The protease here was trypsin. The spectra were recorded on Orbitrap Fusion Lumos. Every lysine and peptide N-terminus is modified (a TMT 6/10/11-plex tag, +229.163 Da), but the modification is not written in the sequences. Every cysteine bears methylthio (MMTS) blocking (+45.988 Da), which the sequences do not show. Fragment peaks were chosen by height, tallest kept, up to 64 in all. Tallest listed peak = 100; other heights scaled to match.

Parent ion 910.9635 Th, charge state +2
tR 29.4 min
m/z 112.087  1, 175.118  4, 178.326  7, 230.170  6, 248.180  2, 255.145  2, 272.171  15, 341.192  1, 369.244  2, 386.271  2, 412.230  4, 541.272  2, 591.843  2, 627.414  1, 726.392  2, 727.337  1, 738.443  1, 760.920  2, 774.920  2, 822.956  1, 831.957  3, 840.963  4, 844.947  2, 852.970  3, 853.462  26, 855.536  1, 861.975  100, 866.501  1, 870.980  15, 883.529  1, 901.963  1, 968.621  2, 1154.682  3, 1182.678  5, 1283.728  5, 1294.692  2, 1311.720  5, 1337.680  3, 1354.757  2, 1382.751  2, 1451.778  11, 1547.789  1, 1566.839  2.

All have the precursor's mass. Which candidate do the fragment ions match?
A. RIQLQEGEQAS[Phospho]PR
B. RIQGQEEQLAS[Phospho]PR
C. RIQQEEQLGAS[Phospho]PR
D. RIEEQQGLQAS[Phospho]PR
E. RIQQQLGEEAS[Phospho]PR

Result: E, RIQQQLGEEAS[Phospho]PR. Count the b and y ions that match: 6 for A, 6 for B, 6 for C, 5 for D and 9 for E.

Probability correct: 0.99
Matched peaks: 175.118 is y(1) | 272.171 is y(2) | 386.271 is b(1) | 627.414 is b(3) | 883.529 is b(5) | 1182.678 is b(8) | 591.843 is b(8)++ | 1311.720 is b(9) | 1382.751 is b(10) | 255.145 is y(2)-NH3 | 341.192 is y(3)-H3PO4 | 412.230 is y(4)-H3PO4 | 541.272 is y(5)-H3PO4 | 727.337 is y(7)-H3PO4 | 1337.680 is y(12)-H3PO4 | 738.443 is b(4)-NH3 | 866.501 is b(5)-NH3 | 1294.692 is b(9)-NH3 | 1451.778 is b(11)-H3PO4 | 726.392 is b(11)-H3PO4++ | 774.920 is b(12)-H3PO4++ | 855.536 is a(5) | 1154.682 is a(8) | 1283.728 is a(9) | 1354.757 is a(10) | 861.975 is precursor-H3PO4++ | 901.963 is precursor-H2O++ | 112.087 is R-NH3 immonium | 230.170 is intact tag